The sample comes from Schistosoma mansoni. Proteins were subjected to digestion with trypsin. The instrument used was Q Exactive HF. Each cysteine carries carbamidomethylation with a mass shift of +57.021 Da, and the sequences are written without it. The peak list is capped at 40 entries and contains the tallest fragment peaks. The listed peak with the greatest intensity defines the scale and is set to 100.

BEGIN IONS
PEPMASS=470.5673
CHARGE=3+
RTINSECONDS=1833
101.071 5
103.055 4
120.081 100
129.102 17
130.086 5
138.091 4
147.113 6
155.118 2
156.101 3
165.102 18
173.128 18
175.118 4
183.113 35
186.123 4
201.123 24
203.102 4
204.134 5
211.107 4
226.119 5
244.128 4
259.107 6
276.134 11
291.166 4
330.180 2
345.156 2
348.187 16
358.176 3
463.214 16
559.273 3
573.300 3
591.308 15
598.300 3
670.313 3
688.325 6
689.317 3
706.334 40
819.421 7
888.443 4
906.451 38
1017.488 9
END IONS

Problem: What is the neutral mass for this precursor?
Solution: 1408.680 Da, obtained as 3 × (m/z − 1.00728).

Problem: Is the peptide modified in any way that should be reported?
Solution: No modification to report.

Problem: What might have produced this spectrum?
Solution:
1. EVFQSIDKDGSGK (high, 99%)

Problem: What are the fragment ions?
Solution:
F immonium 120.08
y7 706.33
y9 906.45
a2 201.12
y1-H2O 129.10
y5 463.21
y4 348.19
y6 591.31
internal-FQ 276.13
y10-NH3 1017.49
y8 819.42
y1 147.11
y7-H2O 688.33
y1-NH3 130.09
y2 204.13
Q immonium 101.07
b2-H2O 211.11
y2-H2O 186.12
y9-H2O 888.44
internal-DK 244.13
y3 291.17
b3-H2O 358.18
y6-H2O 573.30
y4-H2O 330.18
y7-NH3++ 345.16

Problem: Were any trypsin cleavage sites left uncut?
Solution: The sequence shows 1: after K8.

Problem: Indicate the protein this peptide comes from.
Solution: 16 kDa calcium-binding protein (Q07167), residues 80 to 92.

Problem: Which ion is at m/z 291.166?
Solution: You are looking at y3 at m/z 291.166, which corresponds to the last 3 residues (SGK), charge 1+.